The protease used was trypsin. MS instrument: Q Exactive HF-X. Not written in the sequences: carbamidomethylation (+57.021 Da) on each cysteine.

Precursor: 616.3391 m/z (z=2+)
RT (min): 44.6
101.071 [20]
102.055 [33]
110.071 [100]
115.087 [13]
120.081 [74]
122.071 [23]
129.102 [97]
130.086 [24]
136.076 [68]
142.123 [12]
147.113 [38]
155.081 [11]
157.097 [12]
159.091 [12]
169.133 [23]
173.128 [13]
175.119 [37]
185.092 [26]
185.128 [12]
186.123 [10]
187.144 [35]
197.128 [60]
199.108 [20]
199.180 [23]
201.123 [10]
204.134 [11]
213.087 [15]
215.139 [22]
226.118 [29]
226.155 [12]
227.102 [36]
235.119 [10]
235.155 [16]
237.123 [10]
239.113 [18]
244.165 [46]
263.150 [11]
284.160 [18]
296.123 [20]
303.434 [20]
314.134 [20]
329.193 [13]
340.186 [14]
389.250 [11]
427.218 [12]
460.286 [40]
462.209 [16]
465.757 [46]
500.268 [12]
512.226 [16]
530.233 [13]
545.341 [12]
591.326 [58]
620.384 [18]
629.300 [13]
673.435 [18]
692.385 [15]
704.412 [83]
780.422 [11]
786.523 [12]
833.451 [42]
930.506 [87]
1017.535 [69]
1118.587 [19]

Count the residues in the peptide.
Peptide length = 11 residues.

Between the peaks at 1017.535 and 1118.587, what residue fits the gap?
The observed gap, 101.052, agrees with the residue mass of threonine (T), 101.048.

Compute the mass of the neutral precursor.
Applying (m/z − 1.00728) × 2 yields 1230.664 Da.

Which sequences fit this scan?
LTSPELMALTR (very strong, 99%)

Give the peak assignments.
930.506	y(8)
704.412	y(6)
1017.535	y(9)
197.128	b(2)-H2O
591.326	y(5)
465.757	y(8)++
833.451	y(7)
460.286	y(4)
175.119	y(1)
187.144	a(2)
102.055	E immonium
215.139	b(2)
314.134	int. SPE
296.123	int. SPE-H2O
1118.587	y(10)
284.160	b(3)-H2O
340.186	int. PEL
500.268	y(9)-H2O++
427.218	int. SPEL
389.250	y(3)

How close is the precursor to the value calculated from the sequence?
The calculated m/z comes out at 616.3394, for an error of -0.5 ppm.

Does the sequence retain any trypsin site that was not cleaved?
No, none.

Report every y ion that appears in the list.
y1, y3, y4, y5, y6, y7, y8, y9 and y10.

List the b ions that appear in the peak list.
b2.